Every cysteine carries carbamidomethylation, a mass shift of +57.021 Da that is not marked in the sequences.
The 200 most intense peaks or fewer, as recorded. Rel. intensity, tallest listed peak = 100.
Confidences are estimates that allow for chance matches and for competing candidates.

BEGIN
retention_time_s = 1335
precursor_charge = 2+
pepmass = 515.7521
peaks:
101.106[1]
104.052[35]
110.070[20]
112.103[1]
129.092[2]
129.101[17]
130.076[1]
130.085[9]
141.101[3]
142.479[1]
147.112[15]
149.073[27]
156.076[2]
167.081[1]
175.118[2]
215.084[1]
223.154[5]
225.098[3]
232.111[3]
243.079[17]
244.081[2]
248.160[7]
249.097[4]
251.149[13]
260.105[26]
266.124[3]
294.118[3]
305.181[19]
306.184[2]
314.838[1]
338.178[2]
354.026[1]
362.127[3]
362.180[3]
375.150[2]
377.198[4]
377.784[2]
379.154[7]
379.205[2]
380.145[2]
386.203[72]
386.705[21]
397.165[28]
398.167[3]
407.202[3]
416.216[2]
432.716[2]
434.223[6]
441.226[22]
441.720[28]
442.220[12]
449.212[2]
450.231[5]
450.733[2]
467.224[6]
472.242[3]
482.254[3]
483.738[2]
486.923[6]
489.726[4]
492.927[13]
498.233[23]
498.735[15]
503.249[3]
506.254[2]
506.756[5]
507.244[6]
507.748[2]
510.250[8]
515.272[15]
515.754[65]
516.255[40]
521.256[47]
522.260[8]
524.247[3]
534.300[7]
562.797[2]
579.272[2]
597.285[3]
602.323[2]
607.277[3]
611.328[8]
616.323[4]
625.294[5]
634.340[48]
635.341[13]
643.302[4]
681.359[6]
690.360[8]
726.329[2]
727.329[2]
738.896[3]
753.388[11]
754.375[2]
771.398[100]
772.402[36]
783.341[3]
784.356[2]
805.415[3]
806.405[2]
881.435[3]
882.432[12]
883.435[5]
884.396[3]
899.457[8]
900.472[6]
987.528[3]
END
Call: MQHLSEGTK
Estimated probability: 99%
Modified residues: none
Molecular formula: C42H71N13O15S
Calculated mass: 1029.4913 Da
Precursor mass error: -1.6 ppm
Share of listed intensity explained: 79%
Bond coverage: 8 of 8
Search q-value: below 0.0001
From protein: Acyl-CoA-binding domain-containing protein 5 (ACBD5, Q5T8D3)
Taxon: Homo sapiens
Precursor neutral mass: 1029.490 Da
Order taken from the database: none
Explained peaks: [(771.398, "y7"), (386.203, "y7^2+"), (515.754, "prec^2+"), (634.340, "y6"), (521.256, "y5"), (516.255, "prec^2+ M+1"), (772.402, "y7 M+1"), (104.052, "immonium M"), (441.720, "y8-17^2+"), (397.165, "b3"), (260.105, "b2"), (441.226, "y8-18^2+"), (386.705, "y7^2+ M+1"), (110.070, "immonium H"), (305.181, "y3"), (243.079, "b2-17"), (129.101, "y1-18"), (147.112, "y1"), (635.341, "y6 M+1"), (251.149, "internal HL"), (442.220, "y8-17^2+ M+1"), (882.432, "y8-17"), (753.388, "y7-18"), (130.085, "y1-17"), (510.250, "b4"), (522.260, "y5 M+1"), (899.457, "y8"), (248.160, "y2"), (379.154, "b3-18"), (507.244, "prec-17^2+"), (434.223, "y4"), (467.224, "internal HLSE"), (450.231, "y8^2+"), (223.154, "internal HL-28"), (883.435, "y8-17 M+1"), (377.198, "y7-18^2+"), (616.323, "y6-18"), (503.249, "y5-18"), (482.254, "a4"), (783.341, "b7"), (597.285, "b5"), (881.435, "y8-18"), (398.167, "b3 M+1"), (884.396, "b8"), (266.124, "internal QH"), (232.111, "a2"), (306.184, "y3 M+1"), (726.329, "b6"), (754.375, "y7-17"), (507.748, "prec-17^2+ M+1"), (727.329, "b6 M+1"), (375.150, "internal SEGT"), (450.733, "y8^2+ M+1"), (379.205, "internal QHL"), (579.272, "b5-18"), (416.216, "y4-18"), (244.081, "b2-17 M+1"), (101.106, "immonium K")]

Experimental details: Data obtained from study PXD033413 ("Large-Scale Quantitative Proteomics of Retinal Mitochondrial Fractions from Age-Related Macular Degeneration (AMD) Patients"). The sample under study is from Homo sapiens. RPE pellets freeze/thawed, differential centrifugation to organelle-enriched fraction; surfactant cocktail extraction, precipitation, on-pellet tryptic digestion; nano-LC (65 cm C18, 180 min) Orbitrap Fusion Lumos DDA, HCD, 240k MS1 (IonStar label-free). Conditions of this sample: material: retinal pigment epithelium, organelle-enriched fraction; clinical group: no AMD (Minnesota Grading System stage 1). Digest: trypsin. Note that the instrument was Orbitrap Fusion Lumos.